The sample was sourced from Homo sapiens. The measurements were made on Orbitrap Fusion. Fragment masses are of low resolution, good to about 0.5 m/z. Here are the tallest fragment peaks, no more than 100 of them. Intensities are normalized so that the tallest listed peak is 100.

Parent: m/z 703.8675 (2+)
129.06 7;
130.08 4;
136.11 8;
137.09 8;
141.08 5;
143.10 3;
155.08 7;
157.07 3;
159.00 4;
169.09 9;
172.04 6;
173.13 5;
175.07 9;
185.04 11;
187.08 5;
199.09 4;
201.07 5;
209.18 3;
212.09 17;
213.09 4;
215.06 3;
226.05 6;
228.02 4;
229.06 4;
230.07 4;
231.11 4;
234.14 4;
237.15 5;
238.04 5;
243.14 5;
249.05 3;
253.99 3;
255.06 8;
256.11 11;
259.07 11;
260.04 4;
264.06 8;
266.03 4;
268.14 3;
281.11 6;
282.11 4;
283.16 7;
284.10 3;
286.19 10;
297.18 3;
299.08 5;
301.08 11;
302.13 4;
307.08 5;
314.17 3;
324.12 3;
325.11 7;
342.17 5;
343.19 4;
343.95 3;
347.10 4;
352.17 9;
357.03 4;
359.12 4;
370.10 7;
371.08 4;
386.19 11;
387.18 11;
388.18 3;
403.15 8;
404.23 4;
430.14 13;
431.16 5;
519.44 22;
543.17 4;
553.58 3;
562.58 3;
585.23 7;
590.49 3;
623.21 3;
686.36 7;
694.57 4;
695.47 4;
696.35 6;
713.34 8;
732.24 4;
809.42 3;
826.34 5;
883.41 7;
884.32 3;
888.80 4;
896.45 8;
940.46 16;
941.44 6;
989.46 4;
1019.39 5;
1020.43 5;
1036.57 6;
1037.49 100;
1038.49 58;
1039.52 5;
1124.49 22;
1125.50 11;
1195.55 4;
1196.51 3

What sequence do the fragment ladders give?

Converting the precursor at m/z 703.8675 (2+) to neutral mass gives 1405.720 Da.

The y ions, taken from the C-terminus, build up from water plus a proton (19.018):
y 185.04: +166.02 = a gap, not read here
y 286.19: +101.15 = T
y 585.23: +299.04 = a gap, perhaps L/I + W
y 713.34: +128.11 = K/Q
y 826.34: +113.00 = L/I
y 883.41: +57.07 = G
y 940.46: +57.05 = G
y 1037.49: +97.03 = P
y 1124.49: +87.00 = S
y 1195.55: +71.06 = A
Last y ion to whole peptide (MH+): 211.18 = a gap, perhaps N + P

The b ladder begins at 1.007 (a proton) and is read from the N-terminus:
b 212.09: +211.08 = a gap, perhaps N + P
b 283.16: +71.07 = A
b 370.10: +86.94 = S

Sequence with mass gaps: [gap 211.08]ASPGGL(K/Q)[gap 299.04]T[gap 166.02]. Mass does not tell L from I, so L stands for either.

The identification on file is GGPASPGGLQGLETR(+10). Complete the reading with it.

- GGP: calculated 211.096, observed 211.08
- GLE: calculated 299.148, observed 299.04
- R(+10): calculated 166.109, observed 166.02
The peptide's calculated mass is 1405.719 Da.

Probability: 0.99
Identified fragments: y1 at 185.04; y2 at 286.19; y5 at 585.23; y6 at 713.34; y7 at 826.34; y8 at 883.41; y9 at 940.46; y10 at 1037.49; y10++ at 519.44; y11 at 1124.49; y12 at 1195.55; b3 at 212.09; b4 at 283.16; b5 at 370.10; y2-H2O at 268.14; y6-NH3 at 696.35; y7-NH3 at 809.42; b5-H2O at 352.17; a4 at 255.06; a5 at 342.17; y8 13C at 884.32; y9 13C at 941.44; y10 13C at 1038.49; y11 13C at 1125.50; y12 13C at 1196.51